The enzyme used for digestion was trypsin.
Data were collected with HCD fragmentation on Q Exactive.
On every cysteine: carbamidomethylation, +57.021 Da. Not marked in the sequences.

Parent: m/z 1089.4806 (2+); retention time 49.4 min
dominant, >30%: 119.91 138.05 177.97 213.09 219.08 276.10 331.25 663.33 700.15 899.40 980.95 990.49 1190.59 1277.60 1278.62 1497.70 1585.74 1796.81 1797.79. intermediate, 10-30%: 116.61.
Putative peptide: AM[Oxidation]YPDSGYSAETGGIMENLR, probability 90%
Modified residues: oxidation on M2 | Molecular formula: C91H140N24O34S2 | Cleavages seen: 6 of 19 | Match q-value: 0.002 | Residues the ladder does not order: A1-M2, P4-S6, G7-Y8, A10-E11, T12-R20
Ions assigned:
y9	990.49
y11 +AE	1190.59
y12 +S	1277.60
y14 +GY	1497.70
y17 +PDS	1796.81
b2 +AM[Oxidation]	219.08